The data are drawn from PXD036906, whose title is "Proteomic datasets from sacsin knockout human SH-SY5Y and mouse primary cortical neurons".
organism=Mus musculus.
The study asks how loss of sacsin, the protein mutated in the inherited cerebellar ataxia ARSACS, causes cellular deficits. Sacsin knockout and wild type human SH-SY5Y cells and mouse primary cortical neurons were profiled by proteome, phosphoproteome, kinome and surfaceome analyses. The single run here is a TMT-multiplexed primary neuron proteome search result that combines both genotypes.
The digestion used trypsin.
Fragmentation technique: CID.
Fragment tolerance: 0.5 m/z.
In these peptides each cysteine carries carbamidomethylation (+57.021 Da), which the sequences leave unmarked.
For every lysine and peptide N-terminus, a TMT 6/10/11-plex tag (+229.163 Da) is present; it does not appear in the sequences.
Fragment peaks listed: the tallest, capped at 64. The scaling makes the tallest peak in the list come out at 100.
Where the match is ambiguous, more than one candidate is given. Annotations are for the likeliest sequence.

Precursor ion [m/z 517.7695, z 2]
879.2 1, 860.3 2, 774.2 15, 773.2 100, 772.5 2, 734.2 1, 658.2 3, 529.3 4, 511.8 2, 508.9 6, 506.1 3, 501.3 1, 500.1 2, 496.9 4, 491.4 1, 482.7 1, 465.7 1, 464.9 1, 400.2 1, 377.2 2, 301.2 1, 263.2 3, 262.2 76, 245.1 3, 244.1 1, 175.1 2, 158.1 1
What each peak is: y2 = 262.2; y3 = 377.2; y4 = 506.1; b3 = 529.3; b4 = 658.2; b5 = 773.2; prec-H2O 2+ = 508.9; b5 isotope = 774.2
Likeliest peptide: AVEEDSR
Confidence: 0.99
Mods: only the fixed ones; Precursor mass error: +0.1 ppm; Intensity explained: 87%; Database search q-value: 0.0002; From protein: Dual E2 ubiquitin-conjugating enzyme/E3 ubiquitin-protein ligase BIRC6 (Birc6, O88738); Order taken from the database: A1-E3, S6-R7